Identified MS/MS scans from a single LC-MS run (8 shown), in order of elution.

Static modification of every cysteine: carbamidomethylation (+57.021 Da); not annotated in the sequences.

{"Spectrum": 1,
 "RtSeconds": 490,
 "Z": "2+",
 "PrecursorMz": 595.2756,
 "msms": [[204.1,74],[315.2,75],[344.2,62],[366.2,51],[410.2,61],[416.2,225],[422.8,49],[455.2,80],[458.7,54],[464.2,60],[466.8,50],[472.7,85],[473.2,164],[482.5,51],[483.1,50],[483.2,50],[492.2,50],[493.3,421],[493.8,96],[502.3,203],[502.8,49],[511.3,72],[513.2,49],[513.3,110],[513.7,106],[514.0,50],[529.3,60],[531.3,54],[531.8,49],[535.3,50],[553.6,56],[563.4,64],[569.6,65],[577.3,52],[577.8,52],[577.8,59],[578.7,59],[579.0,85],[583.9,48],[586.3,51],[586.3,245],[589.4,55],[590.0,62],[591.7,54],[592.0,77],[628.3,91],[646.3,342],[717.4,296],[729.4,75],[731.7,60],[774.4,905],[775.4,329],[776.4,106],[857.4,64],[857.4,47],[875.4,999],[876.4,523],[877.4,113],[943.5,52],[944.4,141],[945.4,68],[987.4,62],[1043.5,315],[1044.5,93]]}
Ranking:
1. DAQTGADREVQ, 0.99
Molecular formula: C46H76N16O21 | Theoretical neutral mass: 1188.5371 Da | Precursor error: -0.4 ppm | From protein: 26S proteasome regulatory subunit 6B (PSMC4, P43686) | Neutral mass: 1188.537 Da | Order not shown by the fragments: D1-A2, R8-E9
Peak assignments: 315.2 = b3; 416.2 = b4; 455.2 = b5-H2O; 472.7 = b9²⁺; 473.2 = b5; 493.3 = y9-H2O²⁺; 502.3 = y9²⁺; 513.3 = y4-H2O; 531.3 = y4; 586.3 = precursor-H2O²⁺; 628.3 = y5-H2O; 646.3 = y5; 717.4 = y6; 774.4 = y7; 775.4 = y7 iso1; 857.4 = y8-H2O; 875.4 = y8; 876.4 = y8 iso1; 944.4 = b9; 945.4 = b9 iso1; 1043.5 = b10; 1044.5 = b10 iso1

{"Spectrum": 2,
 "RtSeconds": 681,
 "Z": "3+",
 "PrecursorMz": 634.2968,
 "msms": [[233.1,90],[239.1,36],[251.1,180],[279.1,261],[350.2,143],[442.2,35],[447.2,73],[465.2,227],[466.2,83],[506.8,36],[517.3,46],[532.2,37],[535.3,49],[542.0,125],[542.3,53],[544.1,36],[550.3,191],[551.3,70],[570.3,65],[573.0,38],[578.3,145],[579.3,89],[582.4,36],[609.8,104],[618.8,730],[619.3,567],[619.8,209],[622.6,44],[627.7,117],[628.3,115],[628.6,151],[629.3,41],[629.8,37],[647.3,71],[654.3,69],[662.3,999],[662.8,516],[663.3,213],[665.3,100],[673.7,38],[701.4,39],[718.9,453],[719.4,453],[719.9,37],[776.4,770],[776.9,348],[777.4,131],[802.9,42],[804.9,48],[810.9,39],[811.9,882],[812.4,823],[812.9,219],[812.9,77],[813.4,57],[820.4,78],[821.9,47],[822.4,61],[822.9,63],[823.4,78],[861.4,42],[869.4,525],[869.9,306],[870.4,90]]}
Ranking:
1. YDADLSPAGHEEAKRGGQ, 0.90
Molecular formula: C79H121N25O30 | Theoretical neutral mass: 1899.8711 Da | Precursor error: -1.3 ppm | Neutral mass: 1899.869 Da | Order not shown by the fragments: P7-Q18
Peak assignments: 233.1 = b4²⁺; 251.1 = a2; 279.1 = b2; 350.2 = b3; 447.2 = b4-H2O; 465.2 = b4; 466.2 = b4 iso1; 542.0 = y16³⁺ or b15-H2O³⁺; 550.3 = a5; 578.3 = b5; 609.8 = y12-H2O²⁺; 618.8 = y12²⁺; 628.6 = precursor-H2O³⁺; 647.3 = b6-H2O; 662.3 = y13²⁺; 665.3 = b6; 718.9 = y14²⁺; 776.4 = y15²⁺; 811.9 = y16²⁺; 869.4 = y17²⁺

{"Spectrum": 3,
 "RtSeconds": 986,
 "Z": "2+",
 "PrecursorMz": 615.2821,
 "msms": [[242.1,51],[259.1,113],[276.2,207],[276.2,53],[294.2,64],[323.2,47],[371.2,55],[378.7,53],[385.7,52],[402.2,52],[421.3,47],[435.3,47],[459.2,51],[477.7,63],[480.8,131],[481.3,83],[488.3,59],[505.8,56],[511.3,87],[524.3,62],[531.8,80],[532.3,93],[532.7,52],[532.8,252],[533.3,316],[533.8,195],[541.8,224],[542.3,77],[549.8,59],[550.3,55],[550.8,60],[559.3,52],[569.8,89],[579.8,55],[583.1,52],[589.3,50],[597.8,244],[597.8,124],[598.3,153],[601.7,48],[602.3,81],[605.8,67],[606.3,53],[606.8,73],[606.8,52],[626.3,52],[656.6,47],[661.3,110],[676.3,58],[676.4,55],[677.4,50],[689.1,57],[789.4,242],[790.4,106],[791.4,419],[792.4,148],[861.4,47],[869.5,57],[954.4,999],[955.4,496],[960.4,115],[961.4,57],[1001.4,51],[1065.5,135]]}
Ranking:
1. FQYDSTHGKF, 0.99
Molecular formula: C57H76N14O17 | Theoretical neutral mass: 1228.5513 Da | Precursor error: -1.3 ppm | From protein: Glyceraldehyde-3-phosphate dehydrogenase (GAPDH, P04406) | Neutral mass: 1228.550 Da | Order not shown by the fragments: H7-G8, K9-F10
Peak assignments: 259.1 = b2-NH3; 276.2 = b2; 294.2 = y2; 421.3 = b3-H2O; 477.7 = y8²⁺; 488.3 = y4; 532.8 = b9²⁺ or y9-H2O²⁺; 541.8 = y9²⁺; 589.3 = y5; 676.3 = y6; 791.4 = y7; 792.4 = y7 iso1; 861.4 = b7-H2O; 954.4 = y8; 955.4 = y8 iso1; 1065.5 = y9-NH3

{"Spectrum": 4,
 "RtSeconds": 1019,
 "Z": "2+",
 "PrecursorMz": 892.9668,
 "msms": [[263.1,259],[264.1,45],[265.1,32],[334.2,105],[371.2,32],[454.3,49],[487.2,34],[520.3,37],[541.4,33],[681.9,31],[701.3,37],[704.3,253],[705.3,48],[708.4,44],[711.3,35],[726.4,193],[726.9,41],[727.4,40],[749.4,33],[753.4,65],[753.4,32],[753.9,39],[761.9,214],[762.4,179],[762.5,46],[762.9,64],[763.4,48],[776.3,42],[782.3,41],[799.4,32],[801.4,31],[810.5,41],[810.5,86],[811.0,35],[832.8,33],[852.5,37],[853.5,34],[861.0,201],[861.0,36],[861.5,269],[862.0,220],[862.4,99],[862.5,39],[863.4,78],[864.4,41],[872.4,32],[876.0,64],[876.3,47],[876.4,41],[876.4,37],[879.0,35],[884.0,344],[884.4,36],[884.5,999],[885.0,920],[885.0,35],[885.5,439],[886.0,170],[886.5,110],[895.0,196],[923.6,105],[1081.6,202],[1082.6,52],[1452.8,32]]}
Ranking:
1. QGGAKRVIISAPSADAPM(+15.99), 0.90
Molecular formula: C75H129N23O25S | Theoretical neutral mass: 1783.9251 Da | Precursor error: -3.4 ppm | From protein: Glyceraldehyde-3-phosphate dehydrogenase (GAPDH, P04406) | Neutral mass: 1783.919 Da | Order not shown by the fragments: Q1-I8, S10-A11, P12-S13, A14-D15, P17-M18
Peak assignments: 263.1 = y2; 334.2 = y3; 520.3 = y5; 704.3 = y7; 705.3 = y7 iso1; 726.4 = b15²⁺; 761.9 = b16²⁺; 810.5 = b8; 862.4 = y9; 884.5 = precursor-H2O²⁺; 923.6 = b9; 1081.6 = b11; 1082.6 = b11 iso1

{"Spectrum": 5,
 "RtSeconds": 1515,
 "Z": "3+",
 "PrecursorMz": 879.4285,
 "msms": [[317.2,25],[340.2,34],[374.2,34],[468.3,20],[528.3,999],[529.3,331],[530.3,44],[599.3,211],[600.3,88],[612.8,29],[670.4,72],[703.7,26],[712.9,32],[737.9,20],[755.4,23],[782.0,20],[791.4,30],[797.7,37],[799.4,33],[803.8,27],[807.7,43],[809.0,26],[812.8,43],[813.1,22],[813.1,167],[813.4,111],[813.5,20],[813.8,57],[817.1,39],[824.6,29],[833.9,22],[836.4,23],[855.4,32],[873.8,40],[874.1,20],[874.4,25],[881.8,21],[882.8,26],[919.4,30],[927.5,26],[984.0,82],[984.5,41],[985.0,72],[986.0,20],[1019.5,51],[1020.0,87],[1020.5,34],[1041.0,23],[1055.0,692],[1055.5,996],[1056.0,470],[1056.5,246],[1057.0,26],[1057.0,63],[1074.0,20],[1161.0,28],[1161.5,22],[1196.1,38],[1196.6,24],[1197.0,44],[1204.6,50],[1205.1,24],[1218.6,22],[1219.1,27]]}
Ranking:
1. SQERWPVQAAAEAREQEAAPGGAGGL, 0.90
Molecular formula: C111H174N36O39 | Theoretical neutral mass: 2635.2739 Da | Precursor error: -3.9 ppm | From protein: Microtubule-associated protein 6 (MAP6, Q96JE9) | Neutral mass: 2635.264 Da | Order not shown by the fragments: S1-Q8, E12-A13, P20-G21, G22-A23, G24-L26
Peak assignments: 374.2 = y5; 528.3 = y7; 529.3 = y7 iso1; 599.3 = y8; 600.3 = y8 iso1; 612.8 = b11²⁺; 670.4 = y9; 712.9 = b13²⁺; 799.4 = y10; 813.1 = y18²⁺; 919.4 = b16²⁺; 927.5 = y11; 984.0 = b17²⁺; 1020.0 = b18²⁺; 1055.5 = b19²⁺; 1056.5 = y12; 1196.1 = b23²⁺

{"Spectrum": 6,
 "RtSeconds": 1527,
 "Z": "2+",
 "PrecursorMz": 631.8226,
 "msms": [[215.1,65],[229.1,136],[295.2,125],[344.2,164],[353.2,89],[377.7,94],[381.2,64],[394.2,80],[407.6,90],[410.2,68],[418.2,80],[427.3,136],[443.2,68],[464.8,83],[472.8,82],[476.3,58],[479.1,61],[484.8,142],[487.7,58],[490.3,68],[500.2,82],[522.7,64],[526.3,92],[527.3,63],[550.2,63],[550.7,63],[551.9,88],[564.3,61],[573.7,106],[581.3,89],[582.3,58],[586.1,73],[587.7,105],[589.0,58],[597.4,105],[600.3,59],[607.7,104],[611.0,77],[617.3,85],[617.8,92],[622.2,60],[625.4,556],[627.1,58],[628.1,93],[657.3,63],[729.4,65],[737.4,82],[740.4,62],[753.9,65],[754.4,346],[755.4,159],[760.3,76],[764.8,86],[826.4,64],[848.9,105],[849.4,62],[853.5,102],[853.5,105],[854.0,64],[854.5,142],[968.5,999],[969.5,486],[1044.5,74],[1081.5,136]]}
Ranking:
1. RGNPTVEVDLY, 0.99
Molecular formula: C55H87N15O19 | Theoretical neutral mass: 1261.6303 Da | Precursor error: +0.3 ppm | From protein: Gamma-enolase (ENO2, P09104) | Neutral mass: 1261.631 Da | Order not shown by the fragments: R1-T5
Peak assignments: 295.2 = y2; 377.7 = b7²⁺; 410.2 = y3; 427.3 = b8²⁺; 484.8 = b9²⁺; 526.3 = b5; 597.4 = a6; 625.4 = b6; 737.4 = y6; 754.4 = b7; 755.4 = b7 iso1; 853.5 = b8; 968.5 = b9; 969.5 = b9 iso1; 1081.5 = b10

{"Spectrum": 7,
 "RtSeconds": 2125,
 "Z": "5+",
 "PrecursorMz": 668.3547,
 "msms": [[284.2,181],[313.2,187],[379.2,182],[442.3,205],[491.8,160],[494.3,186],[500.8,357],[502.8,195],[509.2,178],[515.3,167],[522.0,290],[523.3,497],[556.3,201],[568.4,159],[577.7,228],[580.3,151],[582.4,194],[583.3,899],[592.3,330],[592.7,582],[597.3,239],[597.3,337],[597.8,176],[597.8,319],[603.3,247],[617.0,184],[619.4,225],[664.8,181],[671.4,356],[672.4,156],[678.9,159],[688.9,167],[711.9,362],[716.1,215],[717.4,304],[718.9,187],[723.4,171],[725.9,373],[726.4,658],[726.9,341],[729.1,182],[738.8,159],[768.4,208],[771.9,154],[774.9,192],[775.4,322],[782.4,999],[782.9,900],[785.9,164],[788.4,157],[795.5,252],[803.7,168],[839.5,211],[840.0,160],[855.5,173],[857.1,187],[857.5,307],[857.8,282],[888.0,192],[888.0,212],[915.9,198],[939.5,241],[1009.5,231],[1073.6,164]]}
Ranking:
1. KGYPHWPARIDELPEGAVKPPANKYPIFF, 0.90
Molecular formula: C161H233N39O39 | Theoretical neutral mass: 3336.7448 Da | Precursor error: -2.3 ppm | From protein: Hepatoma-derived growth factor-related protein 3 (HDGFL3, Q9Y3E1) | Neutral mass: 3336.737 Da | Order not shown by the fragments: K1-H5, P7-E12, G16-K19, P20-Y25, P26-I27
Peak assignments: 313.2 = y2; 523.3 = y4; 583.3 = b5; 592.7 = y16³⁺; 597.3 = y10²⁺ or b15³⁺; 725.9 = b12²⁺; 774.9 = y14²⁺; 782.4 = b13²⁺; 839.5 = y15²⁺; 857.5 = y23³⁺; 888.0 = y16²⁺; 1073.6 = b19²⁺

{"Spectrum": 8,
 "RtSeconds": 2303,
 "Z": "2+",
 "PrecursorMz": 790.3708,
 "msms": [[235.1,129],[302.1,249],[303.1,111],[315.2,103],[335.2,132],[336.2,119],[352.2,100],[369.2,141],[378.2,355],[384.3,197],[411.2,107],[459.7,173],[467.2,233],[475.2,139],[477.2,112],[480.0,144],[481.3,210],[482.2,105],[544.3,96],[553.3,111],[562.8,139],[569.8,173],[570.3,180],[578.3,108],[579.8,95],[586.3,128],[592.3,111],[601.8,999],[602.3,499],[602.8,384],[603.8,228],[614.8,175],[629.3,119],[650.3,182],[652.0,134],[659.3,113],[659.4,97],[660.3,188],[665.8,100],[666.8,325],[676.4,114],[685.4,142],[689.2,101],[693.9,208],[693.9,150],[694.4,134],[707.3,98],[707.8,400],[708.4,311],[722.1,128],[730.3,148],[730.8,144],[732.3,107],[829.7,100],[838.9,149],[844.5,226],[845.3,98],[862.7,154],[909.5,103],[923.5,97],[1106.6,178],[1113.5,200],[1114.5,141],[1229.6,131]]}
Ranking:
1. FDDPPSAKAAIDWF, 0.99
Molecular formula: C75H102N16O22 | Theoretical neutral mass: 1578.7355 Da | Precursor error: -5.3 ppm | Neutral mass: 1578.727 Da | Order not shown by the fragments: F1-D3, P5-S6, K8-I11, W13-F14
Peak assignments: 235.1 = a2; 352.2 = y2; 378.2 = b3; 467.2 = y3; 475.2 = b4; 544.3 = a5 or y10-H2O²⁺; 553.3 = y10²⁺; 601.8 = y11²⁺; 659.3 = b6; 707.8 = b13²⁺ or y13-H2O²⁺; 730.3 = b7; 1113.5 = b11; 1114.5 = b11 iso1

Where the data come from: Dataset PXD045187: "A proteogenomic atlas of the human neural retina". The biological source of the sample is Homo sapiens. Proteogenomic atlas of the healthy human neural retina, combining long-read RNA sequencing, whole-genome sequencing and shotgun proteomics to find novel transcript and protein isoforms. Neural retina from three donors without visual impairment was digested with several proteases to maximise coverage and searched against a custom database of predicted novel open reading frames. Experimental condition: material: neural retina; clinical group: healthy (no visual impairment). Enzyme: chymotrypsin. The spectra were recorded on timsTOF Pro 2. Fragment masses are of low resolution, good to about 0.5 m/z.